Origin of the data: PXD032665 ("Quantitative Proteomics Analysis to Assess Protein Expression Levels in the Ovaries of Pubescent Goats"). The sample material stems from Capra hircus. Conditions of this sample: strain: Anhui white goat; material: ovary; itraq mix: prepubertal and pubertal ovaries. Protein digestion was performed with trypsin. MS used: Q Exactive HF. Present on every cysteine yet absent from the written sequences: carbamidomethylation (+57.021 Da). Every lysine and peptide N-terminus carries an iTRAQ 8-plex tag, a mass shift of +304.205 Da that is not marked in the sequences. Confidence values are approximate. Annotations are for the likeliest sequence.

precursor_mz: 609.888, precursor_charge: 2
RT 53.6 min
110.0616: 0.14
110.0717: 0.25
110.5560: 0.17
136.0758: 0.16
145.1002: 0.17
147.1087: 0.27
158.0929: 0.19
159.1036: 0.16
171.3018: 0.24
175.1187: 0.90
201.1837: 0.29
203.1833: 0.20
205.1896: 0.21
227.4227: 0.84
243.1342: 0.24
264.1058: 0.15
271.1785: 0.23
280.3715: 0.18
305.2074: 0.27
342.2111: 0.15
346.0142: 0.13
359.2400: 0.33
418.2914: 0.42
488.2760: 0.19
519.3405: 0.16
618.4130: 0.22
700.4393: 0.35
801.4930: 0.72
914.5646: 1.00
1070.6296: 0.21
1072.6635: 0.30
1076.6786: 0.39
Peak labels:
175.1187: y1 +R
359.2400: y3 +AL
488.2760: y4 +E
700.4393: y6 +VL
801.4930: y7 +T
418.2914: b1 +I
519.3405: b2 +T
618.4130: b3 +V
158.0929: y1-NH3
271.1785: y2-NH3
342.2111: y3-NH3
Proposed sequence: ITVLEALR - very strong
Mods: only the fixed ones; Molecular formula: C48[13C]7H99N14[15N]O15; Calculated mass: 1217.7650 Da; Explained intensity: 39%; Cleavages seen: 6 of 7; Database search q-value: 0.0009